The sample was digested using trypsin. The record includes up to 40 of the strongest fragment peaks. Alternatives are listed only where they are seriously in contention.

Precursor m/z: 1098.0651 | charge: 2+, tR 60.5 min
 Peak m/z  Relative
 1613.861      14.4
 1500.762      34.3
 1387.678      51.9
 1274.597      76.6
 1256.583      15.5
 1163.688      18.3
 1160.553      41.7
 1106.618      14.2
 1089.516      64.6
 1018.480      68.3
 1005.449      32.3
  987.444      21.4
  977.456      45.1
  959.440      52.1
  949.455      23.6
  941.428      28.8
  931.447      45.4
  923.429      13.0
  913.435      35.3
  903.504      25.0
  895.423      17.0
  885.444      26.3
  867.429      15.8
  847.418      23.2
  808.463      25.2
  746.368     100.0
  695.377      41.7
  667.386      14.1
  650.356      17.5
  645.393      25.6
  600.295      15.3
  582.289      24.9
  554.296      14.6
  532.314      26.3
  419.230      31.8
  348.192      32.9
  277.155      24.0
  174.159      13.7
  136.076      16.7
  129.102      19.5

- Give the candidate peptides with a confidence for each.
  {"YLAAYLLLNAAGNTPSSDNVK": "high"}

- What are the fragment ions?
  y7 (746.368) | y8 +T (847.418) | y10 +GN (1018.480) | y11 +A (1089.516) | y12 +A (1160.553) | y13 +N (1274.597) | y14 +L (1387.678) | y15 +L (1500.762) | y16 +L (1613.861) | b2 +YL (277.155) | b3 +A (348.192) | b4 +A (419.230) | b5 +Y (582.289) | b6 +L (695.377) | b7 +L (808.463) | b10 +LNA (1106.618) | y1-H2O (129.102) | y13-H2O (1256.583) | a5 (554.296) | a6 (667.386) | Imm-Y (136.076)